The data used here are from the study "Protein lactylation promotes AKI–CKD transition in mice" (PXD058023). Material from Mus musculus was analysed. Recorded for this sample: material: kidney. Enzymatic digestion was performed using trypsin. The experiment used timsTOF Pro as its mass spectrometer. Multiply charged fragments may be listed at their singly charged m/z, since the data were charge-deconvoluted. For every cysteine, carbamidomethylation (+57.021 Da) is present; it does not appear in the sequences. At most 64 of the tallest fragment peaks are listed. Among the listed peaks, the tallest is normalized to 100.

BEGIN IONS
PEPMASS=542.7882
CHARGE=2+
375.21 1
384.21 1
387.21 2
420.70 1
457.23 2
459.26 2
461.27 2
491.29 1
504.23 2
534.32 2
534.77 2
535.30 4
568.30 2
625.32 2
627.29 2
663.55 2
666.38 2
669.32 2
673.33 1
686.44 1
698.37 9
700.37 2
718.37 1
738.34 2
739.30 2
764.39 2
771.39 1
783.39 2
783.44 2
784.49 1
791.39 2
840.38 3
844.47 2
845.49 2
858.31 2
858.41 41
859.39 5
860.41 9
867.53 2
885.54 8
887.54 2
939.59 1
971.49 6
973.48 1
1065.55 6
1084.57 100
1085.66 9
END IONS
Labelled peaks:
m/z 387.21: b3
m/z 420.70: y6-H2O^2
m/z 535.30: y4
m/z 698.37: y5
m/z 764.39: b5
m/z 840.38: y6-H2O
m/z 858.41: y6
m/z 971.49: y7
m/z 1084.57: precursor
Sequences that fit: {"LLCYK(+86.04)SSK": "more likely than not, 80%", "LLCYKSSK(+86.04)": "less likely, 10%"}
The peaks do not settle the modification site.